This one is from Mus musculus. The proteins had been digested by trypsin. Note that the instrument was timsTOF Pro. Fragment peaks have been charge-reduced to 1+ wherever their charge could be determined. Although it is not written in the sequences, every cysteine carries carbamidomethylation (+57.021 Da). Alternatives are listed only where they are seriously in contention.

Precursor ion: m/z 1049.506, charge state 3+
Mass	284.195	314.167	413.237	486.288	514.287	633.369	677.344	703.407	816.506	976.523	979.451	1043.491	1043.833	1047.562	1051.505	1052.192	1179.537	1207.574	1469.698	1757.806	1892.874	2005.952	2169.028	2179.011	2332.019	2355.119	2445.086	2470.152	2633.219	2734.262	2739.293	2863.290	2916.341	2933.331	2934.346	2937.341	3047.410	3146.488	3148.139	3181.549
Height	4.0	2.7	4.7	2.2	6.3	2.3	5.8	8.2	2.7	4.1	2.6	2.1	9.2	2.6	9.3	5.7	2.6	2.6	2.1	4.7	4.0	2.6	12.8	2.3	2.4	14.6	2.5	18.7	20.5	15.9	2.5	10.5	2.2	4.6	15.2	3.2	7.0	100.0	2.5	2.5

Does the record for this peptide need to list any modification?
None.

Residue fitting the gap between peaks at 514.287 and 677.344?
Subtraction gives 163.057, which matches the residue mass of tyrosine (Y) (163.063).

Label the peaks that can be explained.
703.407  y7
816.506  y8
976.523  y9
1047.562  y10
1207.574  y11
1892.874  y17
2005.952  y18
2169.028  y19
2355.119  y21
2470.152  y22
2633.219  y23
2734.262  y24
2863.290  y25
2934.346  y26
3047.410  y27
284.195  b3
413.237  b4
514.287  b5
677.344  b6
2916.341  y26-18
486.288  a5
1043.491  precursor-18(3+)
1043.833  precursor-17(3+)
3146.488  precursor

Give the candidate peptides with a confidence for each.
{"VLAETYDSVYLHPNSYSCACLATGSVLR": 0.99}

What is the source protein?
Protein deacetylase HDAC6 (Hdac6, Q9Z2V5), residues 165 to 192.

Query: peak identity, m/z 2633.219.
For m/z 2633.219, the assignment is y23: the last 23 residues (YDSVYLHPNSYSCACLATGSVLR), charge 1+.

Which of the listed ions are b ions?
b3, b4, b5 and b6.